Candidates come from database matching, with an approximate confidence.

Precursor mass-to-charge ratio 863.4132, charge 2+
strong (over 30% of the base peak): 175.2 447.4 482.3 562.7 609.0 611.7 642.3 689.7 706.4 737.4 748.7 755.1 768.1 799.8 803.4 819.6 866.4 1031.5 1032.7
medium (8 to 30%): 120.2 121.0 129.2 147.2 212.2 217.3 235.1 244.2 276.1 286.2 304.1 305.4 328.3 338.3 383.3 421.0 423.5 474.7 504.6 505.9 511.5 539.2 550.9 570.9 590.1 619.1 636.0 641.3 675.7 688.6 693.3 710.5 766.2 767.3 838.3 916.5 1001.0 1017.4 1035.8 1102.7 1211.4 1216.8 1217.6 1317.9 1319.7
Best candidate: SSFSTNADLYQHISR
Probability correct: 99%
Mods: none
Theoretical neutral mass: 1724.8118 Da
Mass error: +0.0 ppm
Intensity explained: 20%
Precursor neutral mass: 1724.812 Da
Order not shown by the fragments: S1-S4, Y10-R15
Fragment annotation:
immonium F: 120.2
a2+: 147.2
y1+ or b2+: 175.2
y2-H2O+: 244.2
b3-H2O+: 304.1
a5+: 482.3
y10++: 609.0
y6+: 803.4
y7+: 916.5
y8+: 1031.5
y9+: 1102.7
y10+: 1216.8
y11+: 1317.9

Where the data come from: This one is from Fusarium oxysporum f. sp. lycopersici 4287. Sample details: strain: 4287; extract: secreted proteins, 3 kDa cutoff concentrate, in-gel trypsin digest. Protease used: trypsin. The instrument in this experiment was LTQ Orbitrap Elite. Fragment m/z values are accurate only to about 0.5.